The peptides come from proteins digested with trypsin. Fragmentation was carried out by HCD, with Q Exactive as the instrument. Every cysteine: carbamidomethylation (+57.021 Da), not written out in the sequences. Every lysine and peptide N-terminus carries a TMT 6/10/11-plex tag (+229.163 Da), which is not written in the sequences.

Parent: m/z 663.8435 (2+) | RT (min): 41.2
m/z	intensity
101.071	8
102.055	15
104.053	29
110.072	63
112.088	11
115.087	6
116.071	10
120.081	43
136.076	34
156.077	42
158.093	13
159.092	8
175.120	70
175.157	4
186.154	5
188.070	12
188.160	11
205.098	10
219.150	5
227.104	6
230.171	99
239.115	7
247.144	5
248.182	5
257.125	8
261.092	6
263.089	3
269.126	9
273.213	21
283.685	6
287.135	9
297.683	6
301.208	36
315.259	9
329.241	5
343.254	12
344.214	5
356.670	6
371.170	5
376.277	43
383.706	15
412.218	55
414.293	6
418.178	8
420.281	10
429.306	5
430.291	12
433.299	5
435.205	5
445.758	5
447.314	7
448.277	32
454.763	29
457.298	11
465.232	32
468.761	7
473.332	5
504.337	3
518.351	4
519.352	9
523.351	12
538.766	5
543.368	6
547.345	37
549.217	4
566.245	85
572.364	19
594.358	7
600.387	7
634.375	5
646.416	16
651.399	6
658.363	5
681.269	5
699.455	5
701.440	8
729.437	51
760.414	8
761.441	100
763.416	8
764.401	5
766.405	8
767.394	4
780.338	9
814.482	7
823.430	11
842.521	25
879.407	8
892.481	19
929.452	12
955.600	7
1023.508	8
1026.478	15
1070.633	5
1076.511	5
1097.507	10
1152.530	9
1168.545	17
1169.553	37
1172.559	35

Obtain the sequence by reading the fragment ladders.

For precursor m/z 663.8435 and charge 2+: neutral mass 1325.672 Da.

The y-ion series, read from the C-terminus, with a start of 19.018 (water plus a proton):
y1 175.120: +156.102 = R
y3 435.205: +260.085 = a gap that fits E + M (order open)
y4 566.245: +131.040 = M
y5 681.269: +115.024 = D
y6 780.338: +99.069 = V
y7 879.407: +99.069 = V
y8 1026.478: +147.071 = F
Going from the last y ion to the whole peptide (MH+): 300.20 = A with the terminal +229.16

From the N-terminus, the b series, with one proton (1.007) as its origin:
b1 301.208: +300.201 = A with the terminal +229.16
b2 448.277: +147.069 = F
b3 547.345: +99.068 = V
b4 646.416: +99.071 = V
b5 761.441: +115.025 = D
b6 892.481: +131.040 = M
Difference between MH+ less water and the last b ion: 416.19 = an unread stretch

Result: AFVVDM<gap 260.085>R, incomplete where a mass is shown.

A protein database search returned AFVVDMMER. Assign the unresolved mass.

- ME: calculated 260.083, observed 260.085
Its calculated mass is 1325.667 Da, and the precursor gives 1325.672.

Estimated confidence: firm, 99%
What each peak is: 175.120 y1, 435.205 y3, 566.245 y4, 681.269 y5, 780.338 y6, 879.407 y7, 1026.478 y8, 301.208 b1, 448.277 b2, 547.345 b3, 646.416 b4, 761.441 b5, 892.481 b6, 158.093 y1-NH3, 287.135 y2-NH3, 418.178 y3-NH3, 549.217 y4-NH3, 273.213 a1, 420.281 a2, 519.352 a3, 102.055 imm(E), 104.053 imm(M), 112.088 imm(R-NH3), 120.081 imm(F), 230.171 tag ion